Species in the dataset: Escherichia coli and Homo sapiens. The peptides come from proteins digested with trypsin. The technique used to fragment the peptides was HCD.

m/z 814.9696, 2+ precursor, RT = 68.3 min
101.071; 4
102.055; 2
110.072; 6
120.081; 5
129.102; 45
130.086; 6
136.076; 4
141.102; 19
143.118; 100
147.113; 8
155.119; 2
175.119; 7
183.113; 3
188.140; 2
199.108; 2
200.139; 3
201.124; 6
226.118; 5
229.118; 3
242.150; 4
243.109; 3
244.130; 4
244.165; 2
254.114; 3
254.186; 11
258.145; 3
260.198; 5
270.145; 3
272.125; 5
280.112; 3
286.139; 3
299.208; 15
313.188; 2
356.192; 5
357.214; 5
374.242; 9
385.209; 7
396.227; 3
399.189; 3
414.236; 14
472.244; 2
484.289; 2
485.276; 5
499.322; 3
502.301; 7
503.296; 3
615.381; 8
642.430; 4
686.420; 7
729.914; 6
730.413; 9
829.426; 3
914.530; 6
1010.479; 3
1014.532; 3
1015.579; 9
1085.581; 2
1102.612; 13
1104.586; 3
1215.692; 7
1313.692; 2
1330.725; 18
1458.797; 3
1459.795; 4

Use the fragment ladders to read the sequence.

The precursor is at m/z 814.9696, its charge is 2+, and its neutral mass is 1627.925 Da.

The y ladder begins at 19.018 (water plus a proton) and is read from the C-terminus:
y1 147.113: +128.095 = K
y2 260.198: +113.085 = L/I
y3 374.242: +114.044 = N
y4 502.301: +128.059 = Q
y5 615.381: +113.080 = L/I
y6 686.420: +71.039 = A
y8 914.530: +228.110 = a gap (could be D + L/I, or E + V, or M + P, in either order)
y9 1015.579: +101.049 = T
y10 1102.612: +87.033 = S
y11 1215.692: +113.080 = L/I
y12 1330.725: +115.033 = D
MH+ exceeds the last y ion by 298.21, corresponding to an unread stretch

From the N-terminus, the b series, with one proton (1.007) as its origin:
b? 299.208: +298.201 = an unread stretch
b? 414.236: +115.028 = D

Result: <298.201>DLST<228.110>ALQNLK, incomplete where a mass is shown. Mass does not tell L from I, so L stands for either.

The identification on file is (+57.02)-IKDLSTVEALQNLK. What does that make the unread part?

The gap of 298.201 is (+57.02)-IK, calculated 298.200.
The gap of 228.110 is VE, calculated 228.111.
Its calculated mass is 1627.914 Da, and the precursor gives 1627.925.

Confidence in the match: 85%
Ion assignments:
101.07: Q immonium
102.06: E immonium
129.10: y1-18
130.09: y1-17
143.12: a1
147.11: y1
183.11: internal-LS-18
201.12: internal-LS
229.12: internal-DL
242.15: internal-LQ
243.11: internal-QN
244.13: internal-KD
260.20: y2
299.21: b2
313.19: internal-ALQ
356.19: internal-LQN
357.21: y3-17
374.24: y3
396.23: b3-18
414.24: b3
484.29: y4-18
485.28: y4-17
502.30: y4
615.38: y5
686.42: y6
729.91: y13^2
730.41: y13^2 isotope
914.53: y8
1015.58: y9
1085.58: y10-17
1102.61: y10
1215.69: y11
1313.69: y12-17
1330.73: y12